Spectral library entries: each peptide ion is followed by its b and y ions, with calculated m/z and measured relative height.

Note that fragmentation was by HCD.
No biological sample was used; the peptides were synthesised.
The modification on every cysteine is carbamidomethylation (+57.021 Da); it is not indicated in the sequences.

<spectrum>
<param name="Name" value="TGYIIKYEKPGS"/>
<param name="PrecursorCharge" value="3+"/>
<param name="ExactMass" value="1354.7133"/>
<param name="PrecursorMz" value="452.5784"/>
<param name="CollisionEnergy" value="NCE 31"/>
<mz_values>106.05 159.08 260.12 322.14 388.22 404.71 435.22 461.26 517.26 517.80 599.33 627.84 680.33 808.42 921.50</mz_values>
<intensity_values>3 46 99 33 43 62 11 54 38 41 35 66 100 88 35</intensity_values>
<label>"y1" "b2" "y3" "b3" "y4" "y7 2+" "b4" "y8 2+" "y5" "y9 2+" "y10 2+" "y11 2+" "y6" "y7" "y8"</label>
</spectrum>

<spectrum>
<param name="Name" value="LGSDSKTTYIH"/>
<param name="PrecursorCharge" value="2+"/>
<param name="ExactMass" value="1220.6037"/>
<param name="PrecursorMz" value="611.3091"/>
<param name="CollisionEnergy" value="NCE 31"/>
<mz_values>156.08 171.11 258.14 269.16 373.17 425.23 432.22 482.74 526.26 533.27 554.77 588.30 634.32 689.35 762.41 790.39 849.45 953.46 964.47 1051.51 1066.54 1108.53</mz_values>
<intensity_values>100 8 1 8 5 4 4 4 14 4 24 4 9 3 4 3 7 12 4 4 20 4</intensity_values>
<label>"y1" "b2" "b3" "y2" "b4" "y7 2+" "y3" "y8 2+" "y9 2+" "y4" "y10 2+" "b6" "y5" "b7" "y6" "b8" "y7" "b9" "y8" "y9" "b10" "y10"</label>
</spectrum>

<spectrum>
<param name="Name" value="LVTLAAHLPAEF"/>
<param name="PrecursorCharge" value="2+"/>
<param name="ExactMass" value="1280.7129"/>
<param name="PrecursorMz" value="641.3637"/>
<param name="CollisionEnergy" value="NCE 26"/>
<mz_values>166.09 213.16 295.13 314.21 366.17 427.29 458.78 463.22 494.30 498.33 535.29 558.82 569.37 576.30 584.82 706.42 713.36 784.40 819.51 855.44 916.56 968.52 987.60 1069.57 1116.64 1168.64</mz_values>
<intensity_values>80 100 16 38 3 6 2 42 7 7 7 15 3 16 2 16 9 22 53 39 4 21 31 91 42 4</intensity_values>
<label>"y1" "b2" "y2" "b3" "y3" "b4" "b9 2+" "y4" "b10 2+" "b5" "y10 2+" "b11 2+" "b6" "y5" "y11 2+" "b7" "y6" "y7" "b8" "y8" "b9" "y9" "b10" "y10" "b11" "y11"</label>
</spectrum>

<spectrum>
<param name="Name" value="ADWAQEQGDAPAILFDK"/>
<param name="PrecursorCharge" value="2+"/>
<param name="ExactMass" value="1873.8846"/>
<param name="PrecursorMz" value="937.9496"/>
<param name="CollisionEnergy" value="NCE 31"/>
<mz_values>147.11 187.07 262.14 373.15 409.21 444.19 522.29 572.25 635.38 701.29 706.41 803.47 829.35 874.50 886.37 989.53 1001.40 1046.55 1072.43 1174.61 1303.65 1431.71 1502.75</mz_values>
<intensity_values>16 5 35 83 65 59 100 25 25 21 5 95 6 51 5 17 3 83 10 34 45 17 11</intensity_values>
<label>"y1" "b2" "y2" "b3" "y3" "b4" "y4" "b5" "y5" "b6" "y6" "y7" "b7" "y8" "b8" "y9" "b9" "y10" "b10" "y11" "y12" "y13" "y14"</label>
</spectrum>

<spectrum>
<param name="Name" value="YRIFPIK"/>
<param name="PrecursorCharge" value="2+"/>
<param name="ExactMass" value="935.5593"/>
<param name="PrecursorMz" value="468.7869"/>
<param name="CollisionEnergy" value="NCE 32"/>
<mz_values>147.11 260.20 290.67 320.17 339.19 357.25 433.26 580.32 677.38 790.46</mz_values>
<intensity_values>32 2 7 7 19 6 9 100 5 33</intensity_values>
<label>"y1" "y2" "b4 2+" "b2" "b5 2+" "y3" "b3" "b4" "b5" "b6"</label>
</spectrum>